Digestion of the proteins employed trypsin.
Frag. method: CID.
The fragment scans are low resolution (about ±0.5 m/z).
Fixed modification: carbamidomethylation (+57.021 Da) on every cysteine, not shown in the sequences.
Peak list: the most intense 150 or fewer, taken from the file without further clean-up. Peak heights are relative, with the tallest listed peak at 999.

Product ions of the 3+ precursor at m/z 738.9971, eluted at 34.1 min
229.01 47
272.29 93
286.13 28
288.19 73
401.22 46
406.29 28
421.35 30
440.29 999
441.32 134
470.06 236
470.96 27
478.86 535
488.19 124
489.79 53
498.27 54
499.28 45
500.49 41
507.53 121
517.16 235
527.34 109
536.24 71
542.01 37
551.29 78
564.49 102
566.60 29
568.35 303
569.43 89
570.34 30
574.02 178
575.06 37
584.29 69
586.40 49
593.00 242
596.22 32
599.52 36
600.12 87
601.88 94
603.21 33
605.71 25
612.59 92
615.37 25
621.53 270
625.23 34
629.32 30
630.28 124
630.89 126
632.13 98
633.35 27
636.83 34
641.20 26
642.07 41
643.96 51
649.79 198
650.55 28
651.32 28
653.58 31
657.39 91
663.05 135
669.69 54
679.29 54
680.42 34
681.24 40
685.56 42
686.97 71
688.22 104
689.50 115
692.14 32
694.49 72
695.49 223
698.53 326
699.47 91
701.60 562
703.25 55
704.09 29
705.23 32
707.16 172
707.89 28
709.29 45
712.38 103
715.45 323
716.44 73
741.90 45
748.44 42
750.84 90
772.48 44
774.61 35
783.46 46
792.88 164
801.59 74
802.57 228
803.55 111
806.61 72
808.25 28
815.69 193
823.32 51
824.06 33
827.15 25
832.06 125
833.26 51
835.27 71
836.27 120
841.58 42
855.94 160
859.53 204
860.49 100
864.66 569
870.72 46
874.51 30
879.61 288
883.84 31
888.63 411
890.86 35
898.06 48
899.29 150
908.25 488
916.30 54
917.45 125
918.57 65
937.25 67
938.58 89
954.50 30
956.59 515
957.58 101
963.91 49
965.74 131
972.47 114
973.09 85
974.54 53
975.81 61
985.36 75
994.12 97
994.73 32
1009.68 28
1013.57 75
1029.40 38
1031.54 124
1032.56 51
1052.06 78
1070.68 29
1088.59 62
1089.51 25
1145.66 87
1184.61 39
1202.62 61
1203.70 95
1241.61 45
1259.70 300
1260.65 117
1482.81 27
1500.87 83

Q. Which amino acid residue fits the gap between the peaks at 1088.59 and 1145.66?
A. The difference is 57.07, which corresponds to glycine (G), residue mass 57.02.

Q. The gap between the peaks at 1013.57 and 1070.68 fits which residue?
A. The gap comes to 57.11. The residue that fits is glycine (G), residue mass 57.02.

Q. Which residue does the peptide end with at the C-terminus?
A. The residue is arginine (R).

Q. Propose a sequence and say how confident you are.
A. [+42.0106]-ADGDSGSERGGGGGGPGSFQPAPR, confident

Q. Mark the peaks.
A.
272.29: y2
286.13: b3
401.22: b4
440.29: y4
441.32: y4 M+1
478.86: y9^2
488.19: b5
564.49: y12^2 or b13-H2O^2
568.35: y5
569.43: y5 M+1
593.00: y13^2 or b14-H2O^2
601.88: b14^2
621.53: y14^2 or b15-H2O^2
630.28: b15^2
649.79: y15^2
663.05: y22^3
698.53: b17-H2O^2 or y6-NH3
701.60: y23^3
715.45: y6
716.44: y6 M+1
750.84: b18^2
792.88: y17^2
802.57: y7
803.55: y7 M+1
836.27: y18^2
859.53: y8
860.49: y8 M+1
864.66: y19^2
879.61: b20-H2O^2
888.63: b20^2
908.25: y20^2
917.45: b9
918.57: b9 M+1
938.58: y9-H2O
956.59: y9
957.58: y9 M+1
965.74: y21^2
972.47: b22^2
974.54: b10
994.12: y22^2
1013.57: y10
1031.54: b11
1032.56: b11 M+1
1070.68: y11
1088.59: b12
1089.51: b12 M+1
1145.66: b13
1184.61: y13
1202.62: b14
1259.70: b15
1260.65: b15 M+1

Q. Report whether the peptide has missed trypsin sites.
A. Yes, 1: after R9.

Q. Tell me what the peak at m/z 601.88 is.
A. Peak m/z 601.88 -> b14^2: the first 14 residues (ADGDSGSERGGGGG), charge 2+.